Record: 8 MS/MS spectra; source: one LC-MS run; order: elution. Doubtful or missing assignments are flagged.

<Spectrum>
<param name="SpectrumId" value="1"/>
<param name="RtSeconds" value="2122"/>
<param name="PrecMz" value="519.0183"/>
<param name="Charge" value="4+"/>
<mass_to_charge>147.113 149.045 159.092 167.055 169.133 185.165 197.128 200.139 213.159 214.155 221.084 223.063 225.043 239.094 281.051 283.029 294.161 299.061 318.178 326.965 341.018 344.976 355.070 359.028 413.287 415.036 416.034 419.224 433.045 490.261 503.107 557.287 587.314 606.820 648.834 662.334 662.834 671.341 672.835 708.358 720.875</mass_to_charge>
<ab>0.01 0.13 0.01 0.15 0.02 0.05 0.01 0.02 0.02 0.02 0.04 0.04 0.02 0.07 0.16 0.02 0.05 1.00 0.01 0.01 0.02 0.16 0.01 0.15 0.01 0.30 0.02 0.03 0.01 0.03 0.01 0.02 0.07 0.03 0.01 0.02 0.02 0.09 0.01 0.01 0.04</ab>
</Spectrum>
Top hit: AKPVW[+31.9898]YAGRDPAAAPATGNK, 0.35
Labelled peaks:
147.113 → y1
318.178 → y3
419.224 → y4
490.261 → y5
587.314 → y6
294.161 → y6++
648.834 → y14++
200.139 → b2
672.835 → b12++
708.358 → b13++
159.092 → immonium W

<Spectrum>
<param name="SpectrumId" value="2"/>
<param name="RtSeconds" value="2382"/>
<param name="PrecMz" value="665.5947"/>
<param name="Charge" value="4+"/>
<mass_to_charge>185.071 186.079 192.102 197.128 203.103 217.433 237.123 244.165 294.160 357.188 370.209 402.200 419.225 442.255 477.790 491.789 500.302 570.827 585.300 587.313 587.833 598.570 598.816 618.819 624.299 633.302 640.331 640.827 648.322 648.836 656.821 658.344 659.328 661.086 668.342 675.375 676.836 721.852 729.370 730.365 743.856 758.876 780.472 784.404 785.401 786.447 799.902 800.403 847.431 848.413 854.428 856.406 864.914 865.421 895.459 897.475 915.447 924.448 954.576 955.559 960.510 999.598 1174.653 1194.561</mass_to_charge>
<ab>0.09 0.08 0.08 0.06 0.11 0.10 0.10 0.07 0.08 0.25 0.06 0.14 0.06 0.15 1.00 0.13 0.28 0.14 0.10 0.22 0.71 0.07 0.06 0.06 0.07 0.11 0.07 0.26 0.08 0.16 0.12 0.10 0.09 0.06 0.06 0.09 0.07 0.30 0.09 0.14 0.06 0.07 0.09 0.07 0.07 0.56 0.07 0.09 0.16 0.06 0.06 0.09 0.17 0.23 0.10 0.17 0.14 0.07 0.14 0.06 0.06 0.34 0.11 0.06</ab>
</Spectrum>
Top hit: TTIDRAKPVW[+31.9898]YAGRDPAAAPATGNK, 0.40
Labelled peaks:
419.225 → y4
897.475 → y10
648.836 → y14++
730.365 → y15++
203.103 → b2
587.313 → b5
294.160 → b5++
658.344 → b6
786.447 → b7
442.255 → b8++
491.789 → b9++
800.403 → b23+++
402.200 → y4-NH3
237.123 → y5-NH3++
721.852 → y15-NH3++
640.331 → b6-H2O
661.086 → p-H2O++++

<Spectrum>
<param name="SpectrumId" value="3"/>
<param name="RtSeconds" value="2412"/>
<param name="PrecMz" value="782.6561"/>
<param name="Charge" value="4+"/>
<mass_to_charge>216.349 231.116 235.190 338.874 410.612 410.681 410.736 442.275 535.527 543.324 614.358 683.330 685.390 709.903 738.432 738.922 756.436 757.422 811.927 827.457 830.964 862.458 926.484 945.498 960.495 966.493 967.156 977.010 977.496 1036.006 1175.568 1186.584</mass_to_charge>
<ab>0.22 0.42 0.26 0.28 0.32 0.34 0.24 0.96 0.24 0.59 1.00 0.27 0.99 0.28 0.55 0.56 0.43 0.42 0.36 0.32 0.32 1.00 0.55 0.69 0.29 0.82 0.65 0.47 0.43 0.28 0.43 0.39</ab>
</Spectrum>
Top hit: VMSTQRVANTSTQTM[+15.9949]GPR[+28.0313]PAAAAAAATPAVR, 0.35
Labelled peaks:
442.275 → y4
543.324 → y5
614.358 → y6
685.390 → y7
756.436 → y8
827.457 → y9
709.903 → y15++
738.432 → y16++
811.927 → y17++
862.458 → y18++
926.484 → y19++
977.010 → y20++
966.493 → y29+++
231.116 → b2
1175.568 → b11
1186.584 → b23++
1036.006 → b19-NH3++

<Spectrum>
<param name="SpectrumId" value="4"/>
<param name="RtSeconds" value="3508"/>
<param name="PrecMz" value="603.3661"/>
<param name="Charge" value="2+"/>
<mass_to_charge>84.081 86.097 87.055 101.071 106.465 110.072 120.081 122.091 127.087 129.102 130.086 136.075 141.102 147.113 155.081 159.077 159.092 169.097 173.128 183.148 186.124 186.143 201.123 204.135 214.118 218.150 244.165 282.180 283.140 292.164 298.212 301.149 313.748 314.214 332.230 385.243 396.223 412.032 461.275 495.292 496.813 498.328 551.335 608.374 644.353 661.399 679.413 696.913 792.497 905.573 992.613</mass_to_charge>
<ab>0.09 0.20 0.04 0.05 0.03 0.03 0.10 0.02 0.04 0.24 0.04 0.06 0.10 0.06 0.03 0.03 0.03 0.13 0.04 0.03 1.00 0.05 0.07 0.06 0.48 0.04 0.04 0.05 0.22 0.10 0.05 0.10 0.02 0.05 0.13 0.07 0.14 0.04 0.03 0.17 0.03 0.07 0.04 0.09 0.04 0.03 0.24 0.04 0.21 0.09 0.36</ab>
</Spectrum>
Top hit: NVSLLALYKGK, 0.99
Calculated monoisotopic mass: 1204.7180 Da; Share of listed intensity explained: 80%; Cleavages seen: 9 of 10; Termini: one end was not made by the enzyme
Labelled peaks:
147.113 → y1
204.135 → y2
332.230 → y3
495.292 → y4
608.374 → y5
679.413 → y6
792.497 → y7
905.573 → y8
992.613 → y9
496.813 → y9++
214.118 → b2
301.149 → b3
129.102 → y1-H2O
130.086 → y1-NH3
283.140 → b3-H2O
396.223 → b4-H2O
87.055 → a1
186.124 → a2
173.128 → SL-CO internal
201.123 → SL internal
292.164 → YK internal
298.212 → LLA internal
385.243 → SLLA internal
461.275 → LALY internal
84.081 → immonium K-NH3
86.097 → immonium L/I
136.075 → immonium Y

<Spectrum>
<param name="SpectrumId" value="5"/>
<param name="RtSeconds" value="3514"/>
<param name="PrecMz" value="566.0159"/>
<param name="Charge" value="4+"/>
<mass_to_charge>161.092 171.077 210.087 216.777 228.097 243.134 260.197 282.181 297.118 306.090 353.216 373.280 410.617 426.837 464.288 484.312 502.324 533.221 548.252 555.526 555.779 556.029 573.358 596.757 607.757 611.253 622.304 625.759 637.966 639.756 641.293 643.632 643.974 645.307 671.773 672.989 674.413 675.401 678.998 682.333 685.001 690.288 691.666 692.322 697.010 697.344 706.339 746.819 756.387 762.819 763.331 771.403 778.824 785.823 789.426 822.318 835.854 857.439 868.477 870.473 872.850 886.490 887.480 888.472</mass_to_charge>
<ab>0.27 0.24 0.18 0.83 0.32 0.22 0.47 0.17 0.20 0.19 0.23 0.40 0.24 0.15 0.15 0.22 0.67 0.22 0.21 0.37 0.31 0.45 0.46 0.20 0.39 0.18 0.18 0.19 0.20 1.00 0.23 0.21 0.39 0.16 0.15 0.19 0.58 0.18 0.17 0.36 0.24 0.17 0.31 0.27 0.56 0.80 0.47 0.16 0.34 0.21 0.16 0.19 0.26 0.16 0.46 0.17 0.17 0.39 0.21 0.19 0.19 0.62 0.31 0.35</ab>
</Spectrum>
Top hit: GSTSPDLLM[+15.9949]HQGPPDTAEIIK + a calcium ion in place of two protons (+37.947 Da) (site open), 0.85; else GSTSP[+15.9949]DLLMHQGPPDTAEIIK, carrying a calcium ion in place of two protons (+37.947 Da) at an undetermined site, 0.05
Labelled peaks (top candidate):
260.197 → y2
373.280 → y3
502.324 → y4
573.358 → y5
674.413 → y6
789.426 → y7
886.490 → y8
643.632 → y17+++
706.339 → y19+++
611.253 → b11++
639.756 → b12++
484.312 → y4-H2O
868.477 → y8-H2O
228.097 → b3-H2O
785.823 → b15-NH3++
835.854 → b16-H2O++

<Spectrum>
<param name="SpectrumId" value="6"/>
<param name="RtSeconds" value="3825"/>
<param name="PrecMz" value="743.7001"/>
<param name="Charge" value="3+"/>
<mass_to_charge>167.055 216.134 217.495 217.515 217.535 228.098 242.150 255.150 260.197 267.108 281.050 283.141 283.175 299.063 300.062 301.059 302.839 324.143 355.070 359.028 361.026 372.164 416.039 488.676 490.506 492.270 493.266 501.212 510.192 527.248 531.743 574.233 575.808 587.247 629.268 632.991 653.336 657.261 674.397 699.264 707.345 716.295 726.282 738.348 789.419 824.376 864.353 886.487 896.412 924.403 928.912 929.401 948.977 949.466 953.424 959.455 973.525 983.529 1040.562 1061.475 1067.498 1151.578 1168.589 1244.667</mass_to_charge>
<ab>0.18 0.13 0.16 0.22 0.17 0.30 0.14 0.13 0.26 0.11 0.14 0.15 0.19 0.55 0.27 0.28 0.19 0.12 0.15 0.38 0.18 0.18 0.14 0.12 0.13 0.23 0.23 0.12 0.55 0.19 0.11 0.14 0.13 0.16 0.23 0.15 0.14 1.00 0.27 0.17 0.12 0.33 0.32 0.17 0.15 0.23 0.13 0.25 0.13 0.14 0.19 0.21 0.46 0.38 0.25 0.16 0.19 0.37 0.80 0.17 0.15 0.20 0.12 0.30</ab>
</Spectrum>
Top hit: GSTSPDLLMHQGPPDTAEIIK + a sodium ion in place of a proton (+21.982 Da) (site open), 0.90
Labelled peaks:
260.197 → y2
674.397 → y6
789.419 → y7
886.487 → y8
983.529 → y9
492.270 → y9++
1040.562 → y10
653.336 → y12++
948.977 → y17++
924.403 → b9
1061.475 → b10
928.912 → b18++
1151.578 → y11-NH3
575.808 → y11-H2O++
228.098 → b3-H2O
896.412 → a9
283.141 → QGP internal

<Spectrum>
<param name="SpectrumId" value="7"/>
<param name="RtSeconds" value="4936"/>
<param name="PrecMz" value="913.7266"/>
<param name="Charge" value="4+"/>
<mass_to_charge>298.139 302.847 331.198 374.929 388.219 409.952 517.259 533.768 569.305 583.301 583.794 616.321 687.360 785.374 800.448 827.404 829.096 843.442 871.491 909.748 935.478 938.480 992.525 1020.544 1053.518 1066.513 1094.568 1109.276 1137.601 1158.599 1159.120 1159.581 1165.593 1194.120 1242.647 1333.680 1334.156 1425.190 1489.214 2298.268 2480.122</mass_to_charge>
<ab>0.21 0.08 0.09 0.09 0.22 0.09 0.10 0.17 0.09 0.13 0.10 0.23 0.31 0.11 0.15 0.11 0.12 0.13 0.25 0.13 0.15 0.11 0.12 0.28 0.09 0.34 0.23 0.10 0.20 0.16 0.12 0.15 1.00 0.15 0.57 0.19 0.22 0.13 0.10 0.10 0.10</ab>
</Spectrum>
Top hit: AGGPGLERAEAGVPAEFGIWTREAGAGGLAIAVEGPSK at M+3, 0.90
Calculated monoisotopic mass: 3647.8696 Da; Share of listed intensity explained: 68%; Cleavages seen: 15 of 37
Labelled peaks:
331.198 → y3
388.219 → y4
517.259 → y5
616.321 → y6
687.360 → y7
800.448 → y8
871.491 → y9
935.478 → y19++
1020.544 → y21++
1158.599 → y23++
1194.120 → y24++
1242.647 → y25++
938.480 → b10
1066.513 → b12
533.768 → b12++
1165.593 → b13
583.301 → b13++
1333.680 → b15
827.404 → b25+++
1137.601 → a13
298.139 → PAE internal

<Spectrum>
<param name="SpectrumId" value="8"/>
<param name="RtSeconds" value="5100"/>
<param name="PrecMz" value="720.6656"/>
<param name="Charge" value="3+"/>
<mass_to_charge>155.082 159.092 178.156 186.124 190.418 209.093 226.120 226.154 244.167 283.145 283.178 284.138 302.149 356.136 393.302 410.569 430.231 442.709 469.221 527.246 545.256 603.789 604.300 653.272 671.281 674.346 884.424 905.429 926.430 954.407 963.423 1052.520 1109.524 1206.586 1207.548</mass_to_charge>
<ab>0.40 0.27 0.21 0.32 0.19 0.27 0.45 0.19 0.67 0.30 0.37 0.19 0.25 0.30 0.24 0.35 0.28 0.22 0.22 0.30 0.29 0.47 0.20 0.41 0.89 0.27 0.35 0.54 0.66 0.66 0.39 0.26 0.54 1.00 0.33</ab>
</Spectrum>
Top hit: HW[+31.9898]LDSPWPGFFNVDGEPK, 0.90
Calculated monoisotopic mass: 2158.9749 Da; Share of listed intensity explained: 61%; Cleavages seen: 10 of 17
Labelled peaks:
244.167 → y2
430.231 → y4
545.256 → y5
905.429 → y8
1052.520 → y9
1109.524 → y10
1206.586 → y11
603.789 → y11++
356.136 → b2
469.221 → b3
671.281 → b5
954.407 → b7
226.154 → y2-H2O
527.246 → y5-H2O
653.272 → b5-H2O
155.082 → PG internal
284.138 → PW internal
302.149 → PGF internal
159.092 → immonium W

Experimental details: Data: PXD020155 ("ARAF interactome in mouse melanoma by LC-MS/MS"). The sample material stems from Mus musculus. Experimental condition: strain: NRAS-mutated mouse melanoma cells; material: cultured melanoma cells; medium: HAM F-12 with 10% fetal bovine serum; extract: anti-ARAF immunoprecipitation, on-bead tryptic digest. Peptides were generated by digestion with trypsin. Data were collected with HCD fragmentation on Q Exactive HF-X.